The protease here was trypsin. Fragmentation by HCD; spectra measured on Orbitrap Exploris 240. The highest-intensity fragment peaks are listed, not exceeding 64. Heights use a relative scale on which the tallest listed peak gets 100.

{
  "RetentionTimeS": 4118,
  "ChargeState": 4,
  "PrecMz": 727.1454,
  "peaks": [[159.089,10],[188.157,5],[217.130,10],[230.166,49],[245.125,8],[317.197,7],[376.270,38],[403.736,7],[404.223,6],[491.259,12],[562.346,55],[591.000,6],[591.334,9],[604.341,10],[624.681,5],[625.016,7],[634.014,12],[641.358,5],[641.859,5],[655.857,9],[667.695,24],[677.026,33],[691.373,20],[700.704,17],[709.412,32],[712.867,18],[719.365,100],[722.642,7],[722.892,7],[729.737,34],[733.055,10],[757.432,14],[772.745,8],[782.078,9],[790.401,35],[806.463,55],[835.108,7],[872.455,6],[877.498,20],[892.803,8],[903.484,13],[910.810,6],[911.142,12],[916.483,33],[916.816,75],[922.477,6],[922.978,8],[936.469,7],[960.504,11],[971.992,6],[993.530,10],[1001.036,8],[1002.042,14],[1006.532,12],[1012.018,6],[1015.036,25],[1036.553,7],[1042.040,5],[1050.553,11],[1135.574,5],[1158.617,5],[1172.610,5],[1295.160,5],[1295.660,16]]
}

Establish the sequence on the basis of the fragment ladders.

The precursor is at m/z 727.1454, its charge is 4+, and its neutral mass is 2904.552 Da.

Beginning at water plus a proton (19.018), read the y ions from the C-terminus:
y1 376.270: +357.252 = K(+229.16)
y2 562.346: +186.076 = W
y3 709.412: +147.066 = F
y4 806.463: +97.051 = P
y5 877.498: +71.035 = A
y7 1135.574: +258.076 = a mass that would fit E + E
Intact peptide (MH+) less the final y ion: 1769.99 = residues not identified by this step

b ladder, read from the N-terminal end, beginning with a proton (1.007):
b1 317.197: +316.190 = S with the terminal +229.16
b2 404.223: +87.026 = S
b3 491.259: +87.036 = S
b4 604.341: +113.082 = L/I
b5 719.365: +115.024 = D
b6 790.401: +71.036 = A
b7 903.484: +113.083 = L/I
b8 960.504: +57.020 = G

b 960.504 plus y 1135.574 differs from the neutral mass plus two protons by 810.49 = residues not identified by this step

The steps fix [+229.1629]-SSSLDALG[gap 810.49][gap 258.076]APFWK[+229.1629], where a mass stands for residues that they leave open. Read L as L or I.

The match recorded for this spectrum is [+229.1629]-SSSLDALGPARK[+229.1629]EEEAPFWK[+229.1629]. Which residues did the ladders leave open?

The gap of 810.49 is PARK[+229.1629]E, calculated 810.491.
The gap of 258.076 is EE, calculated 258.085.
Calculated mass 2904.595 Da; observed 2904.552 Da.

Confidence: very strong
Annotation:
mz,ion
159.089,imm W
217.130,int. PF-CO
230.166,intact tag
245.125,int. PF
317.197,b1
376.270,y1
403.736,y4(2+)
404.223,b2
491.259,b3
562.346,y2
591.000,b13(3+)
591.334,b13(3+) isotope
604.341,b4
634.014,b14(3+)
677.026,b15(3+)
691.373,a5
700.704,b16(3+)
709.412,y3
719.365,b5
722.642,p-H2O(4+)
722.892,p-NH3(4+)
729.737,y15(3+)
733.055,b17(3+)
782.078,b18(3+)
790.401,b6
806.463,y4
877.498,y5
903.484,b7
960.504,b8
993.530,y13-NH3(2+)
1002.042,y13(2+)
1006.532,b15-NH3(2+)
1015.036,b15(2+)
1042.040,b16-NH3(2+)
1050.553,b16(2+)
1135.574,y7
1172.610,b18(2+)